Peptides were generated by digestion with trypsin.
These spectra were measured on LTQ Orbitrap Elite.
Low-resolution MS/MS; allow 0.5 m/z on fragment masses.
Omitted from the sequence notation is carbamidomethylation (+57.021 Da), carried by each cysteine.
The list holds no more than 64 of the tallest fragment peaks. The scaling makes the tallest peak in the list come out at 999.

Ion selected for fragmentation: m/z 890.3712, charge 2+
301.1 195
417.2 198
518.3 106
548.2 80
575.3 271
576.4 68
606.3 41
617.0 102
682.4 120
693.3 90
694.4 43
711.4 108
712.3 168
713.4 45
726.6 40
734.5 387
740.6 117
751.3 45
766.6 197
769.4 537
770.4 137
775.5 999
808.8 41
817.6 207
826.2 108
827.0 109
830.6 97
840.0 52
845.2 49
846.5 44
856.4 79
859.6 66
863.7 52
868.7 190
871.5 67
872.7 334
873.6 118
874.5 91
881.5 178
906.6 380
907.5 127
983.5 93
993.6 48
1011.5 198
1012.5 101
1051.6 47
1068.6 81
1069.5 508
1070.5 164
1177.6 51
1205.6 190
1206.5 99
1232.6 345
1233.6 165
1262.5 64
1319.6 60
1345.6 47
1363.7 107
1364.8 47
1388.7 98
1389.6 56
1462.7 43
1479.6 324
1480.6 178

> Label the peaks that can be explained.
y3 at 301.1, y5 at 518.3, y6 at 575.3, y7 at 712.3, y8 at 769.4, y9 at 906.6, y10 at 1069.5, y11 at 1232.6, y11 2+ at 617.0, y12 at 1363.7, y12 2+ at 682.4, y13 2+ at 775.5, y14 2+ at 840.0, b3 at 417.2, b4 at 548.2, b5 at 711.4, b7 at 1011.5, b8 at 1068.6, b9 at 1205.6, b10 at 1262.5, b11 at 1319.6, b12 at 1479.6, b12 2+ at 740.6, b14 2+ at 817.6, y8-H2O at 751.3, y10-H2O at 1051.6, y12-H2O at 1345.6, b5-H2O at 693.3, b6-H2O at 856.4, a6 at 846.5, a7 at 983.5, a9 at 1177.6, precursor-H2O 2+ at 881.5, y6 isotope at 576.4, y7 isotope at 713.4, y8 isotope at 770.4, y9 isotope at 907.5, b7 isotope at 1012.5, y10 isotope at 1070.5, b9 isotope at 1206.5, y11 isotope at 1233.6, y12 isotope at 1364.8, b12 isotope at 1480.6

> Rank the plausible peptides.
{"TEWMYYHGHGGCPGK": "99%"}